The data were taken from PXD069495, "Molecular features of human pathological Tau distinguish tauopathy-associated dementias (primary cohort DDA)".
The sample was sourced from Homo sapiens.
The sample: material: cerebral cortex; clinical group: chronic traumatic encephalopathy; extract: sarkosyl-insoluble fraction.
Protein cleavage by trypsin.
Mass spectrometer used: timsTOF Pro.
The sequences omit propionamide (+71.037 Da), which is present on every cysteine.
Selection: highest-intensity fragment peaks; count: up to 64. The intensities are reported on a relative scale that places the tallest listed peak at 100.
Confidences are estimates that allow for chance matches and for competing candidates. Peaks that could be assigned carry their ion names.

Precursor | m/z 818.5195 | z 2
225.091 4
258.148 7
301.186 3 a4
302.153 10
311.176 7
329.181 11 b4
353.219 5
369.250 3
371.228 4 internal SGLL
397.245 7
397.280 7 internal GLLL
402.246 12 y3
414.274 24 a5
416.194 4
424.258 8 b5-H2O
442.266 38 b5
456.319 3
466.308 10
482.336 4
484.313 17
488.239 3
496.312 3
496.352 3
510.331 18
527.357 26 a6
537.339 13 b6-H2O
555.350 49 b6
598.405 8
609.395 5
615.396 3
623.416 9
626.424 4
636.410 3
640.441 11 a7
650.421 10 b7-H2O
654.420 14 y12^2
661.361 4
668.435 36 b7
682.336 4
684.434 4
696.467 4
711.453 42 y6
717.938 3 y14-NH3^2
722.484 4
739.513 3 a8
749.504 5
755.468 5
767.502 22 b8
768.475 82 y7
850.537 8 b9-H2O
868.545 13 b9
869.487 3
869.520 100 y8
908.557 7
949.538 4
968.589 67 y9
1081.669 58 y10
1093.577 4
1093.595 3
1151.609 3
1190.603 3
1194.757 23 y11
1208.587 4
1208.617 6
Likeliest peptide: LASGLLLVTGPLVLNR
ID confidence: almost certain, 99%
Not ruled out: none
PTMs: none
Calculated monoisotopic mass: 1635.0083 Da
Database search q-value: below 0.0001
Species: Homo sapiens
Observed mass: 1635.024 Da
Cleavage: one end was not made by the enzyme